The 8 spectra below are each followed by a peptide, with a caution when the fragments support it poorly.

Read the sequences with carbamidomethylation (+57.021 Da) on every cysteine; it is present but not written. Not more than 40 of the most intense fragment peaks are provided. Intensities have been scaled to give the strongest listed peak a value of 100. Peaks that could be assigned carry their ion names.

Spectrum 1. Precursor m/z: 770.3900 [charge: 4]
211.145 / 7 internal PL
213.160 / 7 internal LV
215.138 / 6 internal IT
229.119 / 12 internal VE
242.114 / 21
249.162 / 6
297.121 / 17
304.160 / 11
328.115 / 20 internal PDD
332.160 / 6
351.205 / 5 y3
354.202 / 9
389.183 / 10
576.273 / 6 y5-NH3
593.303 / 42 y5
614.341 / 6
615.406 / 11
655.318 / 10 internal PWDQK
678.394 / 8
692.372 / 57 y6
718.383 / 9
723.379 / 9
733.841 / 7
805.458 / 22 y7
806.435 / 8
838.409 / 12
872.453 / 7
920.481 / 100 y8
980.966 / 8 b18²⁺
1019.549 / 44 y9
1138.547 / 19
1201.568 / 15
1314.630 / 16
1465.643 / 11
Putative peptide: GVEPLPWDQKPGDITPDDVVDLVNQGFK (good, 90%)
Calculated mass: 3077.5346 Da
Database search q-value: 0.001
Stretches of unproven order: G1-D18, N24-Q25, G26-K28

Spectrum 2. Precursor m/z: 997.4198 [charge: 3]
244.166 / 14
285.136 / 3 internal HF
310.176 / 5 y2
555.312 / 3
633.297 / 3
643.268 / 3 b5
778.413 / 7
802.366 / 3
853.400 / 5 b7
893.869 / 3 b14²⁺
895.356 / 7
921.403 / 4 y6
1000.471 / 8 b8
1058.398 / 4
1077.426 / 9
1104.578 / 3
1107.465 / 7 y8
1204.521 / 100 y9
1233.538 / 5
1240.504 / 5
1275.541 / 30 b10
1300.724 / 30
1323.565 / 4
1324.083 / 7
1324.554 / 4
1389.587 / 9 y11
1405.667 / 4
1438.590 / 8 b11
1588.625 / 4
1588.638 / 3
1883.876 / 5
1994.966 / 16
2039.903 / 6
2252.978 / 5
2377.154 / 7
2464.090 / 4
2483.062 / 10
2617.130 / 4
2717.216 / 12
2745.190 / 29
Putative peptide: TPHFCPLFCDYYNAPGECQWHYK (good, 90%)
Calculated mass: 2989.2411 Da
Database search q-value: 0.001
Stretches of unproven order: T1-C5, P6-L7, C9-D10, N13-A14, G16-E17, C18-H21, Y22-K23

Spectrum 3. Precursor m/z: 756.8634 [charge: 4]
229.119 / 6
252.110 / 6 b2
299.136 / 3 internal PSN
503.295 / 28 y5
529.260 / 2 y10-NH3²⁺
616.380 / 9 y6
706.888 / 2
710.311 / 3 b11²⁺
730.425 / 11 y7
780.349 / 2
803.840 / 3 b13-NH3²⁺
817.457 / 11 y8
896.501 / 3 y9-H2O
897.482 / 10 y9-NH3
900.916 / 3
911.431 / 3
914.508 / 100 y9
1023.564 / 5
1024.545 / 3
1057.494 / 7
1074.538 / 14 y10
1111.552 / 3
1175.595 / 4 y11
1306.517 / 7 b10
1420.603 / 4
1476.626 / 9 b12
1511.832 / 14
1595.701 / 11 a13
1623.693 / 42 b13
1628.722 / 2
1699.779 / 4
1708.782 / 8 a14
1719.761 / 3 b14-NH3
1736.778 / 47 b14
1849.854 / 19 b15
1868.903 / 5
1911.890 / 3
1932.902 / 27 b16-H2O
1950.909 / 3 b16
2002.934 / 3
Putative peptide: HNHGFM[Oxidation]WNEHLGFILTCPSNLGTGLR (good, 95%)
Calculated mass: 3023.4283 Da
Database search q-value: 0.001
Stretches of unproven order: H1-N2, H3-H10, G22-R26

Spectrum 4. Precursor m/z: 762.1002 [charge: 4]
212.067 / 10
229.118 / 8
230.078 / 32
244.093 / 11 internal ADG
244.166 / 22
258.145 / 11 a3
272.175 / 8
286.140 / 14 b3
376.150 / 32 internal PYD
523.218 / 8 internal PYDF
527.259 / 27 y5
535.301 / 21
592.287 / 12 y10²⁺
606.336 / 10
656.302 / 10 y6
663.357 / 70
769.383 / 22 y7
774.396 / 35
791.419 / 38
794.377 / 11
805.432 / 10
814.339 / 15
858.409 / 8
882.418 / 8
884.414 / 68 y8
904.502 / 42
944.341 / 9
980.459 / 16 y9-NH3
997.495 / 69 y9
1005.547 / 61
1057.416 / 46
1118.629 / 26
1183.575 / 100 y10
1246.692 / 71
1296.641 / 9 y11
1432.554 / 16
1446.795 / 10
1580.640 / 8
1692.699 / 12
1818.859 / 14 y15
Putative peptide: AVDQGFDEHDIPYDFIWLDIEHADGK (good, 90%)
Calculated mass: 3044.3828 Da
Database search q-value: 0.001
Stretches of unproven order: A1-D3, Q4-I11, P12-F15, H22-K26

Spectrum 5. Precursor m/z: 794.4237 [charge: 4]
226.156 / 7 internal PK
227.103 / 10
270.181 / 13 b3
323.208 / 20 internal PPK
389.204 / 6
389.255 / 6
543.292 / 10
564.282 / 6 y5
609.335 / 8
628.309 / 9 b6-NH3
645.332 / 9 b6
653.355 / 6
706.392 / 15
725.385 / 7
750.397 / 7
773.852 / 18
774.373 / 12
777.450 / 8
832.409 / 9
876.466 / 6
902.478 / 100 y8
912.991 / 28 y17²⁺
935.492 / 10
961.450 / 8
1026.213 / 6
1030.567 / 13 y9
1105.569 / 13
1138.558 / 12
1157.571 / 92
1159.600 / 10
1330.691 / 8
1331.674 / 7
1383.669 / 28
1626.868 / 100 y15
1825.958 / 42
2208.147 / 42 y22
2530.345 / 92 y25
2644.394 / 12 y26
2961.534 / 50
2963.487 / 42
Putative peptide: VLGFNNPPKPGGATPTPAQATQKPQITCGVK (good, 90%)
Calculated mass: 3173.6656 Da
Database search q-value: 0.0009
Stretches of unproven order: V1-G3, F4-N5, P7-K9, P10-T14, P15-T16, P17-Q22, P24-I26, T27-K31

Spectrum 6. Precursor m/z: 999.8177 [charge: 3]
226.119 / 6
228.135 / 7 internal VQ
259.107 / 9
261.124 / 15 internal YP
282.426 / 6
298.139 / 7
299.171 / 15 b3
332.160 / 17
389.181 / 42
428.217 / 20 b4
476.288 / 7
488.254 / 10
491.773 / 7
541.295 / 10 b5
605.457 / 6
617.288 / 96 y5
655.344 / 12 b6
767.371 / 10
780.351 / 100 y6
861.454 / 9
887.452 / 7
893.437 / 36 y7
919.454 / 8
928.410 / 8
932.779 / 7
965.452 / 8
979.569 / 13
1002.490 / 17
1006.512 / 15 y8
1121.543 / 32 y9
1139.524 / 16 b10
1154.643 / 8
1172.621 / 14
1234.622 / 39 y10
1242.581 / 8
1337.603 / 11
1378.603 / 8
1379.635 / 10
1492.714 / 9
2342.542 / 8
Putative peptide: AVQEINPEEEIFNSYIDLLYPTEDR (good, 90%)
Calculated mass: 2996.4291 Da
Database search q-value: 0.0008
Stretches of unproven order: A1-Q3, P7-E10, I11-Y15, P21-R25

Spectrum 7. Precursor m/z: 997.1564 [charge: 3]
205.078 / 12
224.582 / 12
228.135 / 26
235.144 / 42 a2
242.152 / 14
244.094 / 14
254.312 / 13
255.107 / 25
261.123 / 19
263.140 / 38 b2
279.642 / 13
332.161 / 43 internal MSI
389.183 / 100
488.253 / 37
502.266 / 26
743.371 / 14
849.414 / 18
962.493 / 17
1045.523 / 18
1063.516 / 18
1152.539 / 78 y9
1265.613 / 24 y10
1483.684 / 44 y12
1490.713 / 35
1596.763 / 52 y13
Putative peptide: YVGQSMSISNLNVLSMLSENLSHFYR (tentative, 60%)

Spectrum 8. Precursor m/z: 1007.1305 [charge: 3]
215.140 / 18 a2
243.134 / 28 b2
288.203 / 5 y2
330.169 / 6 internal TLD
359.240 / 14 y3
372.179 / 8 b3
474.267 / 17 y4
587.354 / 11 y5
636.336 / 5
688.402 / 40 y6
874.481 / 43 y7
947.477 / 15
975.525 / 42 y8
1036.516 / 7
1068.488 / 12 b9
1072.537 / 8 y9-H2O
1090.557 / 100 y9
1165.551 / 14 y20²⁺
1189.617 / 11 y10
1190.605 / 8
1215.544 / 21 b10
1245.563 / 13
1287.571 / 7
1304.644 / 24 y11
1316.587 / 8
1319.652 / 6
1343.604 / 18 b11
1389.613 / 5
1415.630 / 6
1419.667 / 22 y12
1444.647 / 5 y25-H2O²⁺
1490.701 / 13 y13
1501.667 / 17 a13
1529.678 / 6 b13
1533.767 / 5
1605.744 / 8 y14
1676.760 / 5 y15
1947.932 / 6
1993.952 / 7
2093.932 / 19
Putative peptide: LEEACSLHQFQADADDVDTWTLDALR (firm, 99%)
Calculated mass: 3018.3665 Da
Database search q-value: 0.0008
Stretches of unproven order: L1-E2, A4-S6, L7-Q9, L25-R26

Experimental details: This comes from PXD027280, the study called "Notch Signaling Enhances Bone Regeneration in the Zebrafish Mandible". Sample: Danio rerio. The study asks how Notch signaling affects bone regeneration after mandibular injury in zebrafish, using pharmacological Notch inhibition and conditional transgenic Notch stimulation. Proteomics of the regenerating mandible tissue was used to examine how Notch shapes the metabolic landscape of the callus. Digested with trypsin. Run on Q Exactive HF. These are deconvoluted peaks, so an ion of higher charge, the precursor included, can appear at its 1+ m/z.